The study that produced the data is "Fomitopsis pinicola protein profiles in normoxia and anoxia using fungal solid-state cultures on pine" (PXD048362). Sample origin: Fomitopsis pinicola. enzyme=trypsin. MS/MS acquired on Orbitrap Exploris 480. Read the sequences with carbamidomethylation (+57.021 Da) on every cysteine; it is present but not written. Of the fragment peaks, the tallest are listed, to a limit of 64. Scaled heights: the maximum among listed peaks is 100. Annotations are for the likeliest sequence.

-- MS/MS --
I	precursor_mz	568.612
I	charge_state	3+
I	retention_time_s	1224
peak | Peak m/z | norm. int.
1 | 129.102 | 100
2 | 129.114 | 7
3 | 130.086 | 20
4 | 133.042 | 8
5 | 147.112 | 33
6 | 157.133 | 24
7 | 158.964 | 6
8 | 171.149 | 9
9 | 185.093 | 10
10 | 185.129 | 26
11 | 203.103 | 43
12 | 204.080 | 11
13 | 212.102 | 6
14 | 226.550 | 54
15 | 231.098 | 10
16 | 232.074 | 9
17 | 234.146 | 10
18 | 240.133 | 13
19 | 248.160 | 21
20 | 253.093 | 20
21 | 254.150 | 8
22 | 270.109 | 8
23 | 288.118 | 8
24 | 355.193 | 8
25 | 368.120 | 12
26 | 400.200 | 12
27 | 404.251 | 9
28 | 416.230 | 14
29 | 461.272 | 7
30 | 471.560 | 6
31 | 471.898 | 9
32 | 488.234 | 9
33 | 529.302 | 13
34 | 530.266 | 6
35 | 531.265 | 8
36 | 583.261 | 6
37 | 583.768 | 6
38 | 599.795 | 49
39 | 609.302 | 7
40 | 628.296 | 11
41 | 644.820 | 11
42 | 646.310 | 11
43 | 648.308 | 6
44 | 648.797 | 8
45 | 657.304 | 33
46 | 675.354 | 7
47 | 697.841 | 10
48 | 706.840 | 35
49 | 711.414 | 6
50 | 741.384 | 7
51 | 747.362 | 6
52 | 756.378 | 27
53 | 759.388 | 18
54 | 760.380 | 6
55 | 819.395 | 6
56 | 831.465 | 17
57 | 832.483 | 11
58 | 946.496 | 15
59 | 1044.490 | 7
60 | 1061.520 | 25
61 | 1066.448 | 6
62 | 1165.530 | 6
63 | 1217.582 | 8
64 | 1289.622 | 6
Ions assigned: 147.112 = y1, 234.146 = y2, 461.272 = y4, 711.414 = y6, 530.266 = y9^2+, 609.302 = y11^2+, 644.820 = y12^2+, 185.129 = b2, 129.102 = y1-H2O, 130.086 = y1-NH3, 157.133 = a2, 133.042 = imm. C(cam)
Top hit: LAACAGTSTCHIVQSK 99%
Mods: only the fixed ones
Chemical formula: C69H118N22O24S2
Share of listed intensity explained: 27%
Protein match: Pentulose kinase (DAEQUDRAFT_761335, A0A165U732)
Neutral mass: 1702.814 Da
Order not fixed by the main ion series: L1-A2, A3-C4, G6-T7, S8-C10, H11-I12, V13-Q14